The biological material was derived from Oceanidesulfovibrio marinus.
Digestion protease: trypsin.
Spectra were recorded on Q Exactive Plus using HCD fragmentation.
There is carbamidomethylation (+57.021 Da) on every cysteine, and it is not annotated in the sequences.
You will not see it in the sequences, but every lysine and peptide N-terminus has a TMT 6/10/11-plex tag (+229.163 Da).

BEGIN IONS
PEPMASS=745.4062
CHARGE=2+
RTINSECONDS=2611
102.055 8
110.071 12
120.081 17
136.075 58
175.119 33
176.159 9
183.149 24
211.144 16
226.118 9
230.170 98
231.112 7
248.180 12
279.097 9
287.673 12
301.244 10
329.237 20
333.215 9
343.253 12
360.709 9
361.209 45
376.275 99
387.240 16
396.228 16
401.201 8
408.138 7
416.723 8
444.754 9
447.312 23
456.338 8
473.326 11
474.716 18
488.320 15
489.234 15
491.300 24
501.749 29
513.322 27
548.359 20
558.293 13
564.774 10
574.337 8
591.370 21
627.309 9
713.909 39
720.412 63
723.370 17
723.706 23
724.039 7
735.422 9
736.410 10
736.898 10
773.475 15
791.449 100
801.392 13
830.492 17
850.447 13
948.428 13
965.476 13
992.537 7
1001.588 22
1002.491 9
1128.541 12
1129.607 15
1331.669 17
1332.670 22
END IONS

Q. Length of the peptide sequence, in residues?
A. Length: 10 residues.

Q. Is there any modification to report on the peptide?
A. None.

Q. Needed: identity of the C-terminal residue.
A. Arginine (R).

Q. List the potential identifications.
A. MHEFVELLSR [very high]

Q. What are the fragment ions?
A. 102.055: Imm-E; 110.071: Imm-H; 120.081: Imm-F; 175.119: y1; 230.170: tag ion; 333.215: a1; 361.209: b1; 488.320: y4; 501.749: b6 2+; 558.293: b7 2+; 627.309: b3; 736.410: precursor-H2O 2+; 736.898: precursor-NH3 2+; 992.537: y8; 1002.491: b6; 1129.607: y9